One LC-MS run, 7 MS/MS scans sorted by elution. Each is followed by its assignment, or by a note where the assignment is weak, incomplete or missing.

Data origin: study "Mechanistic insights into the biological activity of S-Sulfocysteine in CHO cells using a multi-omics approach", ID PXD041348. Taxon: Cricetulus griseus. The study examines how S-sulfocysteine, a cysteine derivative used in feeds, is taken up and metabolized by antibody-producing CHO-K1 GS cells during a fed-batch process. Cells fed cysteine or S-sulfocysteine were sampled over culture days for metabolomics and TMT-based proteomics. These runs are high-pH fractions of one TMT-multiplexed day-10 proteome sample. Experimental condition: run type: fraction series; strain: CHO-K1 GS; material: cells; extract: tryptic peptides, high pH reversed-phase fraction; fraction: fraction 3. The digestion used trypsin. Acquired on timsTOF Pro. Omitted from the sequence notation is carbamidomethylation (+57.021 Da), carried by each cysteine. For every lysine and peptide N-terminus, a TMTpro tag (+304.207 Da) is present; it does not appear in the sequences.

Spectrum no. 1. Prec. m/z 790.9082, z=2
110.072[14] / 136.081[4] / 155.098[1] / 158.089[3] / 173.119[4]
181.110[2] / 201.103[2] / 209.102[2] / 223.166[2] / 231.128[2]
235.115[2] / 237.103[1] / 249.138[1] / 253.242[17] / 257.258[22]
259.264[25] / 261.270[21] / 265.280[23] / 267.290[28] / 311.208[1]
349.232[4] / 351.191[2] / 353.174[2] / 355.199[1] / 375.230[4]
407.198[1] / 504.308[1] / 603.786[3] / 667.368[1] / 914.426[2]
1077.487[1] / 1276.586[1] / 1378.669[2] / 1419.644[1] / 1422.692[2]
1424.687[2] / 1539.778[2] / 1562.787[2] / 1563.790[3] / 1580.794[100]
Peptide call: GAAYSHAEDSIR [0.90]
Precursor mass error: +6.5 ppm
Annotated peaks: y3 = 375.230; y8 = 914.426; y9 = 1077.487; b3 = 504.308; b4 = 667.368; b9^2 = 603.786; y1-NH3 = 158.089; precursor = 1580.794; imm. H = 110.072

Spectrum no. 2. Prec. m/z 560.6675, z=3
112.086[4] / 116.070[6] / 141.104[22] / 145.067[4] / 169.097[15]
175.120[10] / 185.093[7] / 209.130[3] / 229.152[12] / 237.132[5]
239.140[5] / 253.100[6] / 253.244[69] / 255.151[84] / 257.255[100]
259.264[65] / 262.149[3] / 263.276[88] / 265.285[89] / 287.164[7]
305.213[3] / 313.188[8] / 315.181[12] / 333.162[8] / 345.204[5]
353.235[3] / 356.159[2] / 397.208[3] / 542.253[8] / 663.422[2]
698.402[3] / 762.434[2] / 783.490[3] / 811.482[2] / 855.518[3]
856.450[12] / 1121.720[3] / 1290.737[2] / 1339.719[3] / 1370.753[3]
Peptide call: SKPSLPAESR [0.90]
Precursor mass error: -3.4 ppm
Annotated peaks: y1 = 175.120; y2 = 262.149; y8 = 856.450; b5 = 1121.720; y5-NH3 = 542.253; imm. R-NH3 = 112.086; whole tag = 305.213

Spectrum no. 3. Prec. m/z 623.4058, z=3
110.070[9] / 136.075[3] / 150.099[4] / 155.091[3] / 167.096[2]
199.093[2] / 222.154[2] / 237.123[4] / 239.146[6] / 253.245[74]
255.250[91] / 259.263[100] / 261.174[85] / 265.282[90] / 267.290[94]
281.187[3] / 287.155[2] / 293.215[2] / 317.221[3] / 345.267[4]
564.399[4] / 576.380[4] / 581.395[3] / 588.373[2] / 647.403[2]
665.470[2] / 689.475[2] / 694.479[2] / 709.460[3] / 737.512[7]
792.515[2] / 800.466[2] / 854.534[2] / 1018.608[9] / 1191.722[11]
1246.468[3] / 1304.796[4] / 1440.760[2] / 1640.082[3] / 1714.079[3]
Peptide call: KIPEDILK [0.90]
Precursor mass error: -0.5 ppm
Annotated peaks: y2 = 564.399; y4 = 792.515; y6 = 1018.608; b1 = 737.512; b5 = 1191.722; b6 = 1304.796; b7^2 = 709.460

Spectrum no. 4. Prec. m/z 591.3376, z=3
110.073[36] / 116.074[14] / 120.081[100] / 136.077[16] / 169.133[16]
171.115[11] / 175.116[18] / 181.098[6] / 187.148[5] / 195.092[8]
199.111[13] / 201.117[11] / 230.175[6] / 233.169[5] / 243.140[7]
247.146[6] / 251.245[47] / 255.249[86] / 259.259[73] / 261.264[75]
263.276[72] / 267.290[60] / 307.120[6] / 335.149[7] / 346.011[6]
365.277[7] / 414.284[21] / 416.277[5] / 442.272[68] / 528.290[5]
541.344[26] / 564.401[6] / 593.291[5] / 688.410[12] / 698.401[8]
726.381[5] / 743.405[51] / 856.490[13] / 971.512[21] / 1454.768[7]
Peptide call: HVFIDLPTLQER [0.99]
Precursor mass error: -2.4 ppm
Annotated peaks: y1 = 175.116; y6 = 743.405; y7 = 856.490; y8 = 971.512; b1 = 442.272; b2 = 541.344; b3 = 688.410; y6-NH3 = 726.381; a1 = 414.284; imm. H = 110.073; imm. F = 120.081

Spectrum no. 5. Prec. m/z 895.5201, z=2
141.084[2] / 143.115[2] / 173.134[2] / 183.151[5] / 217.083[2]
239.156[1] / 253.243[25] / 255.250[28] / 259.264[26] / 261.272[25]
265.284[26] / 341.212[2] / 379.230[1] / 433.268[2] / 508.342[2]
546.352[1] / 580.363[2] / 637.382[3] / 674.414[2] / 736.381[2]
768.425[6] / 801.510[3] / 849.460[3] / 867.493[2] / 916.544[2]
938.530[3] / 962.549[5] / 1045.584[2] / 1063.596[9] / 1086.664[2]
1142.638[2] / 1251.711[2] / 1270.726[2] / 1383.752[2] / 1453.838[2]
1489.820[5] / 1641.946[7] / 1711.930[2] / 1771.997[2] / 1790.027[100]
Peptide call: LQQFLEFKE [0.90]
Precursor mass error: -0.8 ppm
Annotated peaks: y2 = 580.363; b2 = 546.352; b3 = 674.414; b6 = 1063.596; b5-H2O = 916.544; b6-H2O = 1045.584; precursor = 1790.027

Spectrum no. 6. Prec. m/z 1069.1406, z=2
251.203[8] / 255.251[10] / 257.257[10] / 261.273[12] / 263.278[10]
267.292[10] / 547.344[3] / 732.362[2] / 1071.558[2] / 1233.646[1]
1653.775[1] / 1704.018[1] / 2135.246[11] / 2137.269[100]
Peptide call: ELPQPLLSVEYLK [0.60]
Annotated peaks: y12 = 1704.018; b2 = 547.344; precursor = 2137.269

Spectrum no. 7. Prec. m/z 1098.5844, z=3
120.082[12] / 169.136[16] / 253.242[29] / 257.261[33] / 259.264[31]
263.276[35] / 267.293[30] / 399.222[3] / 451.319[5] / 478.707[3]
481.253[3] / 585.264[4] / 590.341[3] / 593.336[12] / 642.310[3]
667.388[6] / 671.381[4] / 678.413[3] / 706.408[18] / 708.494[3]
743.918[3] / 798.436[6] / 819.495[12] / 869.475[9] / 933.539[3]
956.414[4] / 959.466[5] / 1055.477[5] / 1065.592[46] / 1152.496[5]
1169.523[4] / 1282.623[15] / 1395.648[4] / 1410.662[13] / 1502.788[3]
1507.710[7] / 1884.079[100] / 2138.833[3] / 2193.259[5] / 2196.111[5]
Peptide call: DDCFNVNIQPPVGELLLPVAMSEK [0.90]
Precursor mass error: -0.6 ppm
Annotated peaks: y1 = 451.319; y3 = 667.388; y4 = 798.436; y5 = 869.475; y7 = 1065.592; y15 = 1884.079; b5 = 956.414; b6 = 1055.477; b7 = 1169.523; b8 = 1282.623; b9 = 1410.662; b10 = 1507.710; y15-H2O^2 = 933.539; b7-NH3 = 1152.496; VGEL internal = 399.222; imm. F = 120.082